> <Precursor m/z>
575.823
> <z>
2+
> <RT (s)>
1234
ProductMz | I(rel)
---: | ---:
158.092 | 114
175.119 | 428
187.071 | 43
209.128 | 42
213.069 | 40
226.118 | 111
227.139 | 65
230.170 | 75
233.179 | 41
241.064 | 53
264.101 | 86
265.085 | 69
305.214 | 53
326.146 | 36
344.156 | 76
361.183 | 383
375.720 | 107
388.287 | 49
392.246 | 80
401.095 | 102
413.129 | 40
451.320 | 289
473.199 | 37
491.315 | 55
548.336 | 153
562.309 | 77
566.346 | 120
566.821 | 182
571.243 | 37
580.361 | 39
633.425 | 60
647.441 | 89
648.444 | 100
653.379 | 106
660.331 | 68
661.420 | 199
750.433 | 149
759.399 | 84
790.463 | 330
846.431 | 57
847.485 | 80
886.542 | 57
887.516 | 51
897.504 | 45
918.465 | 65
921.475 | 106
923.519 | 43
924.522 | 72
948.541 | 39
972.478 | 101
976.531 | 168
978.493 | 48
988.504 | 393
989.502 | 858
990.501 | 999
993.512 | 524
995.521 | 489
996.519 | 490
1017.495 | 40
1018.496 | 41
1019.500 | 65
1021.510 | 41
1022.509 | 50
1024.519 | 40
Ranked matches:
1. [+304.2071]-SVGIEGER, confident
Modified residues: a TMTpro tag on the N-terminus
Monoisotopic mass: 1149.6314 Da
Share of listed intensity explained: 28%
Bonds covered: 7 of 7
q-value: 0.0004
Protein match: Bridge-like lipid transfer protein family member 1 (Bltp1, A2AAE1)
Labelled peaks:
  175.119 y(1)
  361.183 y(3)
  790.463 b(5)
  661.420 b(4)
  566.821 parent-H2O 2+
  976.531 b(7)
  548.336 b(3)
  158.092 y(1)-NH3
  759.399 y(7)
  392.246 b(1)
  847.485 b(6)
  344.156 y(3)-NH3
  660.331 y(6)
  633.425 a(4)
  491.315 b(2)
  305.214 whole tag
  473.199 y(4)-NH3

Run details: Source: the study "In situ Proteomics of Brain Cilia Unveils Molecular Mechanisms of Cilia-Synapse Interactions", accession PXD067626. The analysed material came from Mus musculus. Sample details: extract: streptavidin-enriched biotinylated proteins; fraction: fraction 1. The protein sample was treated with trypsin for digestion. Fragmentation technique: HCD.